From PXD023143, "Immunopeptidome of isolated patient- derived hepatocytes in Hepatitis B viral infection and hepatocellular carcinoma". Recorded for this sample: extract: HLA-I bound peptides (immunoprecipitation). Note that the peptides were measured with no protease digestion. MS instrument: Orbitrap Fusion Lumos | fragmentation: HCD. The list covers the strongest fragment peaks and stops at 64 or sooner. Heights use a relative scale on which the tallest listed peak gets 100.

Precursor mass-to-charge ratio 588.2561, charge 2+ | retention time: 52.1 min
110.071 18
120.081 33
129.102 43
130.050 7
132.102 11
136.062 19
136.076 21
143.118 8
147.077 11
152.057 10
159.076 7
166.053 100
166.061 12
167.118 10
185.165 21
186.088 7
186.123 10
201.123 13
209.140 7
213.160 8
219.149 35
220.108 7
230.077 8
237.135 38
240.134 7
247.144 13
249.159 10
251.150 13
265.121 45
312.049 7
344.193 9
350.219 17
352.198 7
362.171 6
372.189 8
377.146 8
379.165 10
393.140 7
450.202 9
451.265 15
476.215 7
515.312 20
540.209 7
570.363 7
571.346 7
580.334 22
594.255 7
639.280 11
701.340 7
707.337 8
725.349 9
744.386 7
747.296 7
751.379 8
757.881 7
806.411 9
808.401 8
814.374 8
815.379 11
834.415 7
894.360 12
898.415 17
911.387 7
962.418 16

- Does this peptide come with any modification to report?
  Yes, the peptide carries oxidation on M10.

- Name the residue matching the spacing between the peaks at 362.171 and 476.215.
  With a residue mass of 114.043, asparagine (N) matches the gap of 114.044.

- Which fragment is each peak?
  166.053 -> y1 | 265.121 -> y2 | 379.165 -> y3 | 450.202 -> y4 | 247.144 -> b2 | 362.171 -> b3 | 476.215 -> b4 | 639.280 -> b5 | 911.387 -> b8 | 201.123 -> y2-CH4SO | 894.360 -> b8-NH3 | 219.149 -> a2 | 372.189 -> internal SANV | 377.146 -> internal FDN | 393.140 -> internal DNY | 540.209 -> internal FDNY | 120.081 -> imm(F) | 136.076 -> imm(Y)

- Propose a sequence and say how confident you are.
  VFDNYSANVM[Oxidation] (confidence 99%)

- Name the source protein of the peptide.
  Ras-related C3 botulinum toxin substrate 1 (RAC1, P63000), residues 36 to 45; the same sequence is also encoded elsewhere (other genes: 2).

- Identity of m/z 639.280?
  At m/z 639.280: b5, corresponding to the first 5 residues (VFDNY), charge 1+.

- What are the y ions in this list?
  y1, y2, y3 and y4.

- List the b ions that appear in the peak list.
  b2, b3, b4, b5 and b8.